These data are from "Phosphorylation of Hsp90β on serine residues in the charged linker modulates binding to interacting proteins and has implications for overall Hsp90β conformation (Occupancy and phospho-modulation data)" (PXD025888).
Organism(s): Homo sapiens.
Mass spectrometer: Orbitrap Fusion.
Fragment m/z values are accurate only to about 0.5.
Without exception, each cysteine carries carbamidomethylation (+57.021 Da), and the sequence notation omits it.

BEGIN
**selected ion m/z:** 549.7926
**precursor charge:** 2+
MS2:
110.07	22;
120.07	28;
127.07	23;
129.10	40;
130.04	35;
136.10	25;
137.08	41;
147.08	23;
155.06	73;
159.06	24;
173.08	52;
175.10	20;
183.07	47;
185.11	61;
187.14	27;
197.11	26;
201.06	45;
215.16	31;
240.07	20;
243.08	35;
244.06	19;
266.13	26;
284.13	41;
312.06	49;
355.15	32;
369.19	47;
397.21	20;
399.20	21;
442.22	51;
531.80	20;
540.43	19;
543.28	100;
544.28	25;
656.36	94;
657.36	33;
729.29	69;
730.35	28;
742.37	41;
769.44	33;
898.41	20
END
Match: EAELLTSAEK(+8.01)
Posterior probability: 0.99
Modifications: a heavy SILAC label on K10; Elemental formula: C40[13C]6H79N9[15N]2O19; Monoisotopic mass: 1097.5696 Da; Precursor mass error: +1.0 ppm; Bonds covered: 8 of 9; Precursor neutral mass: 1097.571 Da; Stretches of unproven order: E1-A2
Fragment matches: 137.08 = y1-H2O+, 155.06 = y1+, 173.08 = a2+, 183.07 = b2-H2O+, 201.06 = b2+, 266.13 = y2-H2O+, 284.13 = y2+, 312.06 = b3-H2O+, 355.15 = y3+, 442.22 = y4+, 543.28 = y5+, 544.28 = y5+ isotope, 656.36 = y6+, 769.44 = y7+, 898.41 = y8+